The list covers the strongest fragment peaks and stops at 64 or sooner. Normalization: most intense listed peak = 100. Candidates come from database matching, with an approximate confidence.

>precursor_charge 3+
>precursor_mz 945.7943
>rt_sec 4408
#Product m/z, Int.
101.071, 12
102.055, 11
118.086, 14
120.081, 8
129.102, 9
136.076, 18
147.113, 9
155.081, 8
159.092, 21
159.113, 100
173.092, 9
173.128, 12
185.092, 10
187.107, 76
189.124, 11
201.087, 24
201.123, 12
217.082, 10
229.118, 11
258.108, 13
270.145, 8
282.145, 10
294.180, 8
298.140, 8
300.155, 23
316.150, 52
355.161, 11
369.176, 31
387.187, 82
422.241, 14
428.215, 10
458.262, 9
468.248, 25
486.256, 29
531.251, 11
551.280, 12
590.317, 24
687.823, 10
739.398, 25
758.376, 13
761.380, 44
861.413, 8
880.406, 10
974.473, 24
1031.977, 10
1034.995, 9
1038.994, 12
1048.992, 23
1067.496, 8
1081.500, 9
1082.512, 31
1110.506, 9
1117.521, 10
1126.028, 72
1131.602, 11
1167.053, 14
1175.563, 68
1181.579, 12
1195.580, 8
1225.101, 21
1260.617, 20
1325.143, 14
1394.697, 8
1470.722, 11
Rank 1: SVEAVVSSEGAVIDRPEGYEPPVQEAV with a sodium ion in place of a proton (+21.982 Da) (unlocalised)
Estimated confidence: 0.90
Other possibilities: none
Species: Drosophila melanogaster
Peak annotations:
159.113 a2
387.187 b4
187.107 b2
1126.028 y21^2+
1175.563 y22^2+
316.150 b3
1082.512 y20^2+
369.176 b4-18
486.256 b5
739.398 y7
468.248 b5-18
974.473 y18^2+
201.087 EA internal
1048.992 b20^2+
300.155 y3-18
1225.101 y23^2+
1260.617 y24^2+
136.076 Y immonium
1325.143 y25^2+
118.086 y1
1167.053 y22-17^2+
422.241 PPVQ internal
258.108 QE internal
201.123 VE-28 internal
551.280 PPVQE internal
101.071 Q immonium
1038.994 y19^2+
102.055 E immonium
189.124 y2
229.118 VE internal
217.082 SE internal
1117.521 y21-17^2+
428.215 y4-18
1110.506 y10
458.262 a5
173.092 EA-28 internal
298.140 b3-18
294.180 PPV internal
1195.580 b23^2+

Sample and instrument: Derived from Drosophila melanogaster. Peptides were produced with trypsin as the protease. The spectra come from Q Exactive, and fragmentation was by HCD.